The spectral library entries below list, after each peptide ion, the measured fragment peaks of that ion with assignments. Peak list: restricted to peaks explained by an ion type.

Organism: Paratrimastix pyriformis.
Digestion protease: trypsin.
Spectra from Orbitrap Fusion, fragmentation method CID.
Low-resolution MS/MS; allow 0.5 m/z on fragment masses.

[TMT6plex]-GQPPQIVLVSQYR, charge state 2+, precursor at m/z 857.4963
287.26(10) <b1> | 387.32(15) <a2> | 415.29(39) <b2> | 512.24(3) <b3> | 553.25(8) <y4> | 650.33(23) <y11(2+)>
737.38(10) <b5> | 738.51(5) <b5+i> | 747.51(3) <y6-H2O> | 765.52(11) <y6> | 822.56(4) <a6> | 848.83(23) <parent-H2O(2+)>
850.64(2) <b6> | 864.57(7) <y7> | 949.70(11) <b7> | 977.62(6) <y8> | 1062.78(8) <b8> | 1105.72(3) <y9>
1161.89(14) <b9> | 1202.80(15) <y10> | 1282.84(3) <y11-NH3> | 1300.06(100) <y11> | 1428.04(4) <y12> | 1539.94(3) <b12>
ID confidence: 99%

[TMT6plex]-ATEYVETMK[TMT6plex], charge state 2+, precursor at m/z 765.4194
301.25(30) <b1> | 376.34(40) <y1> | 402.24(19) <b2> | 503.26(18) <a3> | 507.34(33) <y2> | 531.30(69) <b3>
608.33(78) <y3> | 694.29(85) <b4> | 737.40(74) <y4> | 738.37(7) <y4+i> | 756.39(100) <parent-H2O(2+)> | 793.44(47) <b5>
794.60(7) <b5+i> | 836.53(51) <y5> | 922.49(78) <b6> | 923.53(7) <b6+i> | 1128.69(27) <y7> | 1136.63(18) <b8-H2O>
1229.77(52) <y8>
ID confidence: 99%

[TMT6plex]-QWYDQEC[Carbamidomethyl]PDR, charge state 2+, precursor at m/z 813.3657
358.30(55) <b1> | 359.39(14) <b1+i> | 370.24(17) <y3-NH3> | 387.31(13) <y3> | 544.24(21) <b2> | 547.28(59) <y4>
548.24(22) <y4+i> | 707.29(39) <b3> | 708.16(19) <b3+i> | 822.32(100) <b4> | 1079.53(34) <b6> | 1082.45(14) <y8>
1239.56(21) <b7>
ID confidence: 99%

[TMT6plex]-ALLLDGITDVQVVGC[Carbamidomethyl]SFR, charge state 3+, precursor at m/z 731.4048
322.26(11) <y2> | 409.23(19) <y3> | 410.23(6) <y3+i> | 414.32(3) <b2> | 463.44(51) <b7(2+)> | 476.97(5) <y8(2+)>
513.96(17) <b8(2+)> | 527.38(8) <b3> | 562.54(13) <b9-H2O(2+)> | 569.24(34) <y4> | 570.29(9) <y4+i> | 571.51(17) <b9(2+)>
621.15(86) <b10(2+)> | 626.28(88) <y5> | 627.39(33) <y5+i> | 634.29(3) <y11(2+)> | 640.50(10) <b4> | 685.04(17) <b11(2+)>
725.33(42) <y6> | 726.35(15) <y6+i> | 755.53(8) <b5> | 756.67(4) <b5+i> | 784.23(100) <b13(2+)> | 812.89(70) <b14(2+)>
824.47(17) <y7> | 825.47(10) <y7+i> | 925.60(24) <b7> | 926.69(15) <b7+i> | 936.38(9) <b16(2+)> | 952.49(22) <y8>
953.59(14) <y8+i> | 1026.72(6) <b8> | 1027.89(5) <b8+i> | 1141.78(14) <b9> | 1166.71(3) <y10> | 1240.83(9) <b10>
ID confidence: 99%